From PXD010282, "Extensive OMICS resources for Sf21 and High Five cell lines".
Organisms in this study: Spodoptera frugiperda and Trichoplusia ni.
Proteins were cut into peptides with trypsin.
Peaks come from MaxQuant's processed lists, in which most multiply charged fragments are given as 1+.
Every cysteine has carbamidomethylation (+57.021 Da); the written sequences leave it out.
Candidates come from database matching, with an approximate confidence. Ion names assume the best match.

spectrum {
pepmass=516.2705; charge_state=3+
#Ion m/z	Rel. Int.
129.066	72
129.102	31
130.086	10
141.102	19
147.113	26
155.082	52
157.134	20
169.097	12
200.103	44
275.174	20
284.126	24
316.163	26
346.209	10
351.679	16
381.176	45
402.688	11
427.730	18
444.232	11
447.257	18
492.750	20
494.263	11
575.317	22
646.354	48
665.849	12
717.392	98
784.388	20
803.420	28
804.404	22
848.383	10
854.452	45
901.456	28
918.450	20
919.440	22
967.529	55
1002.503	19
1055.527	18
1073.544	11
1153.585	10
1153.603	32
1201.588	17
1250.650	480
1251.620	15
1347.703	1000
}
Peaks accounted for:
mz,ion
147.11,y1 +K
275.17,y2 +Q
346.21,y3 +A
447.26,y4 +T
575.32,y5 +Q
646.35,y6 +A
717.39,y7 +A
854.45,y8 +H
427.73,y8++
967.53,y9 +L
1153.60,y11 +AD
1250.65,y12 +P
1347.70,y13 +P
129.07,b2 +AG
200.10,b3 +A
901.46,b10
1201.59,b13 +AQT
129.10,y1-H2O
130.09,y1-NH3
665.85,y13-NH3++
141.10,internal AP-CO
169.10,internal AP
284.13,internal PAD
381.18,internal PPAD
494.26,internal PPADL
Plausible peptides:
  AGAPPADLHAAQTAQK, probability 0.99
Modified residues: none
Elemental formula: C66H107N21O22
Calculated mass: 1545.7900 Da
Precursor error: -0.2 ppm
Matched intensity: 86%
Bond coverage: 13 of 15
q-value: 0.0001
Source protein: Spectrin beta chain, non-erythrocytic 1 isoform X1 (LOC113507246, A0A7E5WZP3)
Residues: 1670-1685
Observed mass: 1545.790 Da
Order not shown by the fragments: A1-G2, A6-D7